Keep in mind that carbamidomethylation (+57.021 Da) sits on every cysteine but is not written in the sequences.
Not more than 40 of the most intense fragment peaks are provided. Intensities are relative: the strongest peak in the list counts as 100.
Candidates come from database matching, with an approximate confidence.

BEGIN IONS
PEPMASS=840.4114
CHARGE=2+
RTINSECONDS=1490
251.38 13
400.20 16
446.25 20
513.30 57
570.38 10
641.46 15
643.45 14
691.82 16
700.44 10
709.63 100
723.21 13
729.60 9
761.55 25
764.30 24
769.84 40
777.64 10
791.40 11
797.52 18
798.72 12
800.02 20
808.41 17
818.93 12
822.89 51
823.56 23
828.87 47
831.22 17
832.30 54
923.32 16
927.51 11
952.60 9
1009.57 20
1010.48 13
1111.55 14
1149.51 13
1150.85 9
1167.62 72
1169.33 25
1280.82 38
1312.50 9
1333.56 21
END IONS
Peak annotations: 709.63 (y13++); 1167.62 (y11+); 513.30 (b4+); 832.30 (prec-NH3++); 1280.82 (y12+); 1333.56 (b12+); 446.25 (y4+); 1009.57 (y9+); 831.22 (prec-H2O++); 400.20 (b3+); 643.45 (a6+); 1149.51 (y11-H2O+); 1010.48 (y9+ 13C); 700.44 (a7+ or y13-H2O++); 570.38 (b5+); 952.60 (y8+)
What it could be:
#1 YVHLGTGNYNDVTAR - firm
Modified residues: none; Formula: C73H110N22O24; Error: +1.1 ppm; Share of listed intensity explained: 51%; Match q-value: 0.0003; Species: Eubacterium limosum; Observed mass: 1678.808 Da

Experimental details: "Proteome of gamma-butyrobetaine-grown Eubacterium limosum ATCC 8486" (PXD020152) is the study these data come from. The analysed material came from Eubacterium limosum. Recorded for this sample: strain: ATCC 8486; genome: CP019962.1; material: cells; treatment: gamma-butyrobetaine as growth substrate; dose: 50 mM; medium: defined anaerobic low salt medium. Proteins were digested with trypsin. Mass spectrometer: Orbitrap Fusion. Expect fragment mass errors of up to 0.5 m/z.